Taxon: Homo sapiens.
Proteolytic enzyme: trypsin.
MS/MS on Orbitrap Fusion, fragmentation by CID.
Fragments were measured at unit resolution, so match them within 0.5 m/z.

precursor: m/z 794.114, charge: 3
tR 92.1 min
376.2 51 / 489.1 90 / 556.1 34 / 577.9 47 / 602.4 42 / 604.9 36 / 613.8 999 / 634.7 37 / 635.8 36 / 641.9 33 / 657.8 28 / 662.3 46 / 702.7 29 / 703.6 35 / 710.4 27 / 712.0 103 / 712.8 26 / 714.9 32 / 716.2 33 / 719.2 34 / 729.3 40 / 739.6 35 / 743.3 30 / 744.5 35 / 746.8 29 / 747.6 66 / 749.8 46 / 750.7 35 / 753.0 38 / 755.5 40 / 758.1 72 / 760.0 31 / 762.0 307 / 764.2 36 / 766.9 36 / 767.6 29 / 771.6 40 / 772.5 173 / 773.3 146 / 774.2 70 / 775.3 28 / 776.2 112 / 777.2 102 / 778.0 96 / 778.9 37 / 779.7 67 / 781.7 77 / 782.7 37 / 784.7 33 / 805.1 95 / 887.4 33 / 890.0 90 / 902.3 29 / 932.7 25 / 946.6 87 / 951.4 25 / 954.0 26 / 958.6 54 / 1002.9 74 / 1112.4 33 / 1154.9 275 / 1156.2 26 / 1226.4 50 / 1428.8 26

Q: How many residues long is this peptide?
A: Number of residues: 16.

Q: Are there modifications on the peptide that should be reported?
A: Yes, it is modified: a TMT 6/10/11-plex tag on the N-terminus, acetylation on K13 and a TMT 6/10/11-plex tag on K16.

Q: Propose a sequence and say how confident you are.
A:
#1 [+229.1629]-DRYYGINDPVADK[+42.0106]LLK[+229.1629] - very high

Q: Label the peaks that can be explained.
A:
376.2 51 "y1+" / 489.1 90 "y2+" / 556.1 34 "unknown" / 577.9 47 "y8++" / 602.4 42 "y3+" / 604.9 36 "unknown" / 613.8 999 "b8++" / 634.7 37 "unknown" / 635.8 36 "unknown" / 641.9 33 "unknown" / 657.8 28 "unknown" / 662.3 46 "b9++" / 702.7 29 "unknown" / 703.6 35 "unknown" / 710.4 27 "unknown" / 712.0 103 "b10++" / 712.8 26 "unknown" / 714.9 32 "unknown" / 716.2 33 "unknown" / 719.2 34 "unknown" / 729.3 40 "unknown" / 739.6 35 "unknown" / 743.3 30 "unknown" / 744.5 35 "unknown" / 746.8 29 "unknown" / 747.6 66 "unknown" / 749.8 46 "unknown" / 750.7 35 "unknown" / 753.0 38 "unknown" / 755.5 40 "unknown" / 758.1 72 "unknown" / 760.0 31 "unknown" / 762.0 307 "unknown" / 764.2 36 "unknown" / 766.9 36 "unknown" / 767.6 29 "unknown" / 771.6 40 "unknown" / 772.5 173 "y4+" / 773.3 146 "unknown" / 774.2 70 "unknown" / 775.3 28 "unknown" / 776.2 112 "unknown" / 777.2 102 "unknown" / 778.0 96 "unknown" / 778.9 37 "unknown" / 779.7 67 "unknown" / 781.7 77 "unknown" / 782.7 37 "unknown" / 784.7 33 "unknown" / 805.1 95 "b12++" / 887.4 33 "y5+" / 890.0 90 "b13++" / 902.3 29 "unknown" / 932.7 25 "unknown" / 946.6 87 "b14++" / 951.4 25 "unknown" / 954.0 26 "unknown" / 958.6 54 "y6+" / 1002.9 74 "b15++" / 1112.4 33 "unknown" / 1154.9 275 "y8+" / 1156.2 26 "unknown" / 1226.4 50 "b8+" / 1428.8 26 "unknown"

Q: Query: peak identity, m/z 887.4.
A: That's y5+ at m/z 887.4, in other words the last 5 residues (DKLLK), charge 1+.